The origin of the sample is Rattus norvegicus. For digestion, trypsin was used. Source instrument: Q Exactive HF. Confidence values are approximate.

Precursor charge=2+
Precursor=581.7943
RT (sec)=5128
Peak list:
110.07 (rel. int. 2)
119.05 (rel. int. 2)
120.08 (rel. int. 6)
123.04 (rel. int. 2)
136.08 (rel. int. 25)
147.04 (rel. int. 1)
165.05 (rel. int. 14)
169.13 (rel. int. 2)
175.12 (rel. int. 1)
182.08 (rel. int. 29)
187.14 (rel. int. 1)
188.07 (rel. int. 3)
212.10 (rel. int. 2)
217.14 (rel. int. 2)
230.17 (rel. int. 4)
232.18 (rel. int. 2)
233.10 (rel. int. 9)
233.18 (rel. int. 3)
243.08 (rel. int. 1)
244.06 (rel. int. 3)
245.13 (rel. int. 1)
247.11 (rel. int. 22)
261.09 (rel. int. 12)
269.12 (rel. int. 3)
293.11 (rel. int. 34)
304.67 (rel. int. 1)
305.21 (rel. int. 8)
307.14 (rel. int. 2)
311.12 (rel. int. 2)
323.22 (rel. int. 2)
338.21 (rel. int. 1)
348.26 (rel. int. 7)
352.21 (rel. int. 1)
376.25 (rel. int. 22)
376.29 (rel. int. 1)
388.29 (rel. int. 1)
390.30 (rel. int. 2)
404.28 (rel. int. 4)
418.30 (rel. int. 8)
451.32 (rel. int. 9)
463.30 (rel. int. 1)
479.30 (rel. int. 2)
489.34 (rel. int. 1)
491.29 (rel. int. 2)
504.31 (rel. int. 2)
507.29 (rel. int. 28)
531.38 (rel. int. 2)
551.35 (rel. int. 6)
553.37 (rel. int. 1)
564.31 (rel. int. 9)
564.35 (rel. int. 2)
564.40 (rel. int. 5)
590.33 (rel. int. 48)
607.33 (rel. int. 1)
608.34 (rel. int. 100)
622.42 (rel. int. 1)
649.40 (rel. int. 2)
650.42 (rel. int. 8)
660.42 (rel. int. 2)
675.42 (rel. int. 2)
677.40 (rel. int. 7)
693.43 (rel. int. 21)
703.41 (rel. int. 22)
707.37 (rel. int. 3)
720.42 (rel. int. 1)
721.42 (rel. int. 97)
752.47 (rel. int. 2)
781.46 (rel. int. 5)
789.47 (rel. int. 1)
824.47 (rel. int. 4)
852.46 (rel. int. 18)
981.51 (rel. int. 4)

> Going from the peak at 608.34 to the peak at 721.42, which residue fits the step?
Difference 113.08, in line with leucine or isoleucine (L/I) (residue mass 113.08).

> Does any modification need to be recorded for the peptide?
Yes. Modification entry: a TMTpro tag on the N-terminus.

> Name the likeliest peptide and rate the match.
(tmtpro)-AMTLMEY 0.99

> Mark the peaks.
m/z 182.08: y1
m/z 311.12: y2
m/z 376.25: b1
m/z 507.29: b2
m/z 608.34: b3
m/z 721.42: b4
m/z 852.46: b5
m/z 981.51: b6
m/z 293.11: y2-H2O
m/z 590.33: b3-H2O
m/z 703.41: b4-H2O
m/z 348.26: a1
m/z 479.30: a2
m/z 693.43: a4
m/z 824.47: a5
m/z 217.14: LM-CO internal
m/z 233.10: MT internal
m/z 243.08: ME-H2O internal
m/z 245.13: LM internal
m/z 261.09: ME internal
m/z 136.08: imm Y
m/z 305.21: tag ion

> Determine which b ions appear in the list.
b1, b2, b3, b4, b5 and b6.

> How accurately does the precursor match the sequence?
Error in ppm: +0.5 (calculated m/z 581.7940).